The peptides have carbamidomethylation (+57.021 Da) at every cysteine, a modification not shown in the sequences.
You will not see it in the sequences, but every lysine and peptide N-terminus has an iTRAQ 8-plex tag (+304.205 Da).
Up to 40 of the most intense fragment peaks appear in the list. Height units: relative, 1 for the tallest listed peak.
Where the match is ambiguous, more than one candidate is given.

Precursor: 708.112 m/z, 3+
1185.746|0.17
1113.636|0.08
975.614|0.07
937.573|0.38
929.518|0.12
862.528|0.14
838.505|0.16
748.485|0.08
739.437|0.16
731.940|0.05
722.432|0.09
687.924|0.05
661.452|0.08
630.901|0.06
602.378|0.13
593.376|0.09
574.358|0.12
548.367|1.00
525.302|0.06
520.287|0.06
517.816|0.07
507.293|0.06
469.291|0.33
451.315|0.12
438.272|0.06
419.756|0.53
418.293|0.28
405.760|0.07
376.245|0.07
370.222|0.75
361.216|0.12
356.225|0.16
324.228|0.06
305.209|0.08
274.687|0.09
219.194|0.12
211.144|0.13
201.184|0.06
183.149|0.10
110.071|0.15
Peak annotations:
451.315,y1+
548.367,y2+
274.687,y2++
661.452,y3+
748.485,y4+
862.528,y5+
975.614,y6+
1185.746,y8+
593.376,y8++
418.293,b1+
602.378,b3+
739.437,b4+
370.222,b4++
838.505,b5+
419.756,b5++
937.573,b6+
469.291,b6++
517.816,b7++
574.358,b8++
630.901,b9++
687.924,b10++
361.216,b4-H2O++
722.432,b11-H2O++
183.149,int PL-CO
211.144,int PL
324.228,int PLL
438.272,int PLLN
520.287,int PSHVV
525.302,int PLLNS
110.071,immonium H
305.209,whole tag
Best match: LPSHVVPLLNSLPK
Posterior probability: 99%
PTMs: only the fixed ones | Monoisotopic mass: 2121.3135 Da | Bonds covered: 12 of 13 | Protein: Citrate synthase (PHATRDRAFT_30145, B7G9P5)

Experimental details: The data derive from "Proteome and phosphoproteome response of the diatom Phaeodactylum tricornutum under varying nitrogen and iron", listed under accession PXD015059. This sample is of Phaeodactylum tricornutum origin. Proteins were cut into peptides with trypsin. For these measurements the instrument was LTQ Orbitrap Velos.